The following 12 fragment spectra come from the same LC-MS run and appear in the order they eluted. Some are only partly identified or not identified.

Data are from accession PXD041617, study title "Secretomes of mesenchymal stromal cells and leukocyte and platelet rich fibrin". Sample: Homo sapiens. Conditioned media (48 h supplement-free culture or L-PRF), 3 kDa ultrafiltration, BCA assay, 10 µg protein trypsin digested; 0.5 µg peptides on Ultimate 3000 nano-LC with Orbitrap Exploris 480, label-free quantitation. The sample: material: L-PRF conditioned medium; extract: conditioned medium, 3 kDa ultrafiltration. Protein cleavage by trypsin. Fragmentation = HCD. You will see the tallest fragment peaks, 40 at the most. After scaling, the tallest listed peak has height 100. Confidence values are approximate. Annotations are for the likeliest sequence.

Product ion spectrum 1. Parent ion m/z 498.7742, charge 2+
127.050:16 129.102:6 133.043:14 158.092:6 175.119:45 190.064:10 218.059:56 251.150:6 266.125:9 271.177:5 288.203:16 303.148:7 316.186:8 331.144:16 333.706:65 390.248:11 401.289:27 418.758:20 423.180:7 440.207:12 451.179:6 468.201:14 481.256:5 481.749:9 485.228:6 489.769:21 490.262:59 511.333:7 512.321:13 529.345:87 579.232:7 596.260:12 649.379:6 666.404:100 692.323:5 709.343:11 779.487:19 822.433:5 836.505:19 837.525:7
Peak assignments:
- a1, 133.043
- y1-NH3, 158.092
- y1, 175.119
- a2, 190.064
- b2, 218.059
- LH internal, 251.150
- HQ internal, 266.125
- y2-NH3, 271.177
- y2, 288.203
- a3, 303.148
- b3, 331.144
- y5^2, 333.706
- y6^2, 390.248
- y3, 401.289
- y7^2, 418.758
- a4, 440.207
- b4, 468.201
- precursor-H2O^2, 489.769
- precursor-NH3^2, 490.262
- y4-H2O, 511.333
- y4-NH3, 512.321
- y4, 529.345
- b5-NH3, 579.232
- b5, 596.260
- y5-NH3, 649.379
- y5, 666.404
- b6-NH3, 692.323
- b6, 709.343
- y6, 779.487
- b7, 822.433
- y7, 836.505
Best hit: C[+57.0215]GLHQLLR (almost certain)
Precursor error: +0.4 ppm
Backbone bonds with an ion: 7 of 7
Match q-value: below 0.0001

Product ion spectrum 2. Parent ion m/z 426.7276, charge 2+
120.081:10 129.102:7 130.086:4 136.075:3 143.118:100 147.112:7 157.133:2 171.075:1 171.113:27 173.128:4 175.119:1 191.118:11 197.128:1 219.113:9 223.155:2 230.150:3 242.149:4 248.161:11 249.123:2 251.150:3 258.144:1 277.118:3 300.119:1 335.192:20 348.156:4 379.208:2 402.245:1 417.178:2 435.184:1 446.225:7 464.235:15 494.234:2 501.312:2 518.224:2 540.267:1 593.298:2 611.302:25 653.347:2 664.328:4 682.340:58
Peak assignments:
- immonium F, 120.081
- y1-H2O, 129.102
- y1-NH3, 130.086
- a2, 143.118
- y1, 147.112
- b2, 171.113
- AF-CO internal, 191.118
- AF internal, 219.113
- y2-H2O, 230.150
- b3, 242.149
- y2, 248.161
- FE-CO internal, 249.123
- FE internal, 277.118
- y3, 335.192
- AFE internal, 348.156
- AFES internal, 435.184
- y4-H2O, 446.225
- y4, 464.235
- y5-H2O, 593.298
- y5, 611.302
- y6-H2O, 664.328
- y6, 682.340
Best hit: GLAFESTK (almost certain)
Precursor error: +2.1 ppm
Backbone bonds with an ion: 6 of 7
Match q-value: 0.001
Protein match: Apolipoprotein B-100 (APOB, P04114)

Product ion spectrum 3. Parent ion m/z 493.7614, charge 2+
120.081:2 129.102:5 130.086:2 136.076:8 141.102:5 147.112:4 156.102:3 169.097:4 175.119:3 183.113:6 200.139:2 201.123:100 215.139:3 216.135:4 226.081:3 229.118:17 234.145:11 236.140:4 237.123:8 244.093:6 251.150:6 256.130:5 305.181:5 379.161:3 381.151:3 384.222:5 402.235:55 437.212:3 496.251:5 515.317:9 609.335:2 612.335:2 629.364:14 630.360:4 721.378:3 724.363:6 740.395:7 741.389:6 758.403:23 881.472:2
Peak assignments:
- y1-H2O, 129.102
- y1-NH3, 130.086
- PA-CO internal, 141.102
- y1, 147.112
- PA internal, 169.097
- a2, 201.123
- y2-H2O, 216.135
- EN-H2O internal, 226.081
- b2, 229.118
- y2, 234.145
- EN internal, 244.093
- PAS internal, 256.130
- y3, 305.181
- y4-H2O, 384.222
- y4, 402.235
- y5, 515.317
- y6-NH3, 612.335
- y6, 629.364
- y7-H2O, 740.395
- y7, 758.403
Best hit: DLENLPASK (almost certain)
Precursor error: +0.2 ppm
Backbone bonds with an ion: 7 of 8
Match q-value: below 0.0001
Protein match: Actin-related protein 2/3 complex subunit 2 (ARPC2, O15144)

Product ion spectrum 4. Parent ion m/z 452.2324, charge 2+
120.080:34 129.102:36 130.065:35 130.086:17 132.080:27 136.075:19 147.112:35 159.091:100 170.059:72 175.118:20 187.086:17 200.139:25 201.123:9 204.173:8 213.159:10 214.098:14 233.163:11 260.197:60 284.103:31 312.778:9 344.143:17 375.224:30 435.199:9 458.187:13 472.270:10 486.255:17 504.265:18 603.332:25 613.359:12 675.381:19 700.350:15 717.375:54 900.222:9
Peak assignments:
- y1-H2O, 129.102
- y1-NH3, 130.086
- y1, 147.112
- immonium W, 159.091
- y2, 260.197
- b2-NH3, 284.103
- VED internal, 344.143
- y3, 375.224
- NVED internal, 458.187
- y4-H2O, 486.255
- y4, 504.265
- y5, 603.332
- y6-NH3, 700.350
- y6, 717.375
Best hit: WNVEDLK (almost certain)
Precursor error: +0.5 ppm
Backbone bonds with an ion: 6 of 6
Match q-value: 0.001
Protein match: Complement C3 (C3, P01024)

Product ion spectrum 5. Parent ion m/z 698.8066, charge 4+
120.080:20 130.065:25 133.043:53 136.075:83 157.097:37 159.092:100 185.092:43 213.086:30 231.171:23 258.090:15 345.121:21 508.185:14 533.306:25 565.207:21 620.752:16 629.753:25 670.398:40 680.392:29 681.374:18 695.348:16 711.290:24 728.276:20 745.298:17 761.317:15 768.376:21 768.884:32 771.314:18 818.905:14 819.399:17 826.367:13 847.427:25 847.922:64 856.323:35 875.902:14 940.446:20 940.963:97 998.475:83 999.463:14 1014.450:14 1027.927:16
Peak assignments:
- immonium C(cam), 133.043
- immonium Y, 136.075
- a2, 157.097
- immonium W, 159.092
- b2, 185.092
- y2, 231.171
- b3, 345.121
- b4, 508.185
- b5, 565.207
- b6, 728.276
- y14^2, 826.367
- b7, 856.323
- y15^2, 875.902
Best hit: SPC[+57.0215]YGYQWVSEEHEEAHHTAYLV (highly likely)
Precursor error: +0.0 ppm
Backbone bonds with an ion: 9 of 22
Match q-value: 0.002
Protein match: Alpha-2-macroglobulin (A2M, P01023)

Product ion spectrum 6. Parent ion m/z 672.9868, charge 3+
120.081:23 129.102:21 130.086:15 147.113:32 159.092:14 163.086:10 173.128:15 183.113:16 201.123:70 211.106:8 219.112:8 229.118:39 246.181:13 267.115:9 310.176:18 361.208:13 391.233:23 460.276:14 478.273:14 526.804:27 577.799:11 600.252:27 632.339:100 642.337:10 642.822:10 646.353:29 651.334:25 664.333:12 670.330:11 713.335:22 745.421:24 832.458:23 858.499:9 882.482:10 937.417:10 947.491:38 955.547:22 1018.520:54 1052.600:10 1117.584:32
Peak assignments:
- y1-H2O, 129.102
- y1-NH3, 130.086
- y1, 147.113
- a2, 173.128
- b2-H2O, 183.113
- b2, 201.123
- y9^2, 478.273
- y10^2, 526.804
- y8, 858.499
- y9, 955.547
- y10, 1052.600
Best hit: SLTC[+57.0215]GDSEDPPADVAIELK (highly likely)
Precursor error: +1.4 ppm
Backbone bonds with an ion: 5 of 18
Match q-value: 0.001
Protein match: Galectin-related protein (LGALSL, Q3ZCW2)

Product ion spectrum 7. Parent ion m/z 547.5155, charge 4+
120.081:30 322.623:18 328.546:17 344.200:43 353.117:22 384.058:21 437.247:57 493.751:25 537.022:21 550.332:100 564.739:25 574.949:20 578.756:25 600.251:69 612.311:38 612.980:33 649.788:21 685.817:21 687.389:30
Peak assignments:
- immonium F, 120.081
- y5^2, 344.200
- b3, 353.117
- y3, 437.247
- y16^4, 493.751
- y4, 550.332
- b9^2, 564.739
- b10^2, 600.251
- y15^3, 612.311
- b11^2, 649.788
- y5, 687.389
Best hit: [+43.0058]-DGHLDRDEFAVAMHLVYR (less likely)

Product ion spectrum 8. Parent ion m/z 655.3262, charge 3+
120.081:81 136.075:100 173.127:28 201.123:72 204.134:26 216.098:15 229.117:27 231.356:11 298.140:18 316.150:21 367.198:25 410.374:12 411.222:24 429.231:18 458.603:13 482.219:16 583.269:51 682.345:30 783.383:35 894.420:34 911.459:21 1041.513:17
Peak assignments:
- immonium F, 120.081
- immonium Y, 136.075
- a2, 201.123
- y2, 204.134
- SQ internal, 216.098
- b2, 229.117
- b3-H2O, 298.140
- b3, 316.150
- y3, 367.198
- b4-H2O, 411.222
- b4, 429.231
- y4, 482.219
- y5, 583.269
- y6, 682.345
- y7, 783.383
- y8-NH3, 894.420
- y8, 911.459
Best hit: VESLVSQYFQTVTDYGK (almost certain)
Precursor error: -0.4 ppm
Backbone bonds with an ion: 10 of 16
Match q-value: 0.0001
Protein match: Apolipoprotein A-II (APOA2, P02652)

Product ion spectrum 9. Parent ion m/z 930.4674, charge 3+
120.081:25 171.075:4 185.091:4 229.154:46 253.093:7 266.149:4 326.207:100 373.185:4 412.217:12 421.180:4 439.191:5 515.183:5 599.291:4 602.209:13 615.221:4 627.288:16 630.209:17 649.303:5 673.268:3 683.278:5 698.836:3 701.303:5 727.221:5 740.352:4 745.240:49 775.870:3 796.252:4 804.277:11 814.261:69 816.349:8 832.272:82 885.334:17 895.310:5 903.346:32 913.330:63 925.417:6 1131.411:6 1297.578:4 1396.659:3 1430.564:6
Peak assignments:
- immonium F, 120.081
- y2, 229.154
- y3, 326.207
- PFQ internal, 373.185
- QPSV internal, 412.217
- a6, 599.291
- b6, 627.288
- b12^2, 649.303
- b13^2, 698.836
- b14-H2O^2, 740.352
- b15-H2O^2, 775.870
- b9, 925.417
- b13, 1396.659
Best hit: FGGEHVPNSPFQVTALAGDQPSVQPPL (about even)

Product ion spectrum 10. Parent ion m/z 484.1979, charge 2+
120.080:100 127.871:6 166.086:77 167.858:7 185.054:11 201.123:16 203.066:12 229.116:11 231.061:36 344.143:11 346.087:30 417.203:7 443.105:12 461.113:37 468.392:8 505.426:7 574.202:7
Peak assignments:
- immonium F, 120.080
- y1, 166.086
- DI-CO internal, 201.123
- a2, 203.066
- DI internal, 229.116
- b2, 231.061
- DDI internal, 344.143
- b3, 346.087
- b4-H2O, 443.105
- b4, 461.113
- b5, 574.202
Best hit: DDDDIDLF (almost certain)
Precursor error: -0.6 ppm
Backbone bonds with an ion: 5 of 7
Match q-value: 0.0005
Protein match: Elongation factor 1-beta (EEF1B2, P24534)

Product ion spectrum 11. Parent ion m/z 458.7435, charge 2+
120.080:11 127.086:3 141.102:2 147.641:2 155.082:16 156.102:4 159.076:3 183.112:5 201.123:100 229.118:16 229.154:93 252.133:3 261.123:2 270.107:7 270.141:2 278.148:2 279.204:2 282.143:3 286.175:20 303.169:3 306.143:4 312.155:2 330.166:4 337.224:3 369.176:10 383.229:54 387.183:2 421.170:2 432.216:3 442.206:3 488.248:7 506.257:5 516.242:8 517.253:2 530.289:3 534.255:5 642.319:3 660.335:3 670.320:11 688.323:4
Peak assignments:
- immonium F, 120.080
- PG-CO internal, 127.086
- PG internal, 155.082
- TG internal, 159.076
- a2, 201.123
- b2, 229.118
- y2, 229.154
- PGP internal, 252.133
- y3, 286.175
- TGF internal, 306.143
- b3-H2O, 312.155
- b3, 330.166
- b4-H2O, 369.176
- y4, 383.229
- b4, 387.183
- a5, 506.257
- b5-H2O, 516.242
- y5, 530.289
- b5, 534.255
- a7, 660.335
- b7-H2O, 670.320
- b7, 688.323
Best hit: DLTGFPGPL (almost certain)
Precursor error: +2.5 ppm
Backbone bonds with an ion: 6 of 8
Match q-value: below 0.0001
Protein match: Alpha-2-macroglobulin (A2M, P01023)

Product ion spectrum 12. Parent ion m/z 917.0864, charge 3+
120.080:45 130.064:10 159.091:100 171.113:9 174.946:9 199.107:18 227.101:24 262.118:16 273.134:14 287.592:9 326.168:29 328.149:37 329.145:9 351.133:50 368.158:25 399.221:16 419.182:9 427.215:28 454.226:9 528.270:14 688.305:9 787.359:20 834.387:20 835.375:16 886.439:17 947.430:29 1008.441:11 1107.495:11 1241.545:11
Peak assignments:
- immonium F, 120.080
- immonium W, 159.091
- a2, 171.113
- b2, 199.107
- PE internal, 227.101
- FN internal, 262.118
- PEV internal, 326.168
- b3, 328.149
- y2, 368.158
- a4, 399.221
- b4, 427.215
- PEVQ internal, 454.226
- b5, 528.270
- b6, 688.305
- b7, 787.359
- b15^2, 834.387
- b8, 886.439
- b17^2, 947.430
Best hit: TPEVTC[+57.0215]VVVDVSHEDPEVQFNWY (highly likely)
Precursor error: -0.1 ppm
Backbone bonds with an ion: 10 of 22
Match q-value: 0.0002
Protein match: Immunoglobulin heavy constant gamma 2 (IGHG2, P01859)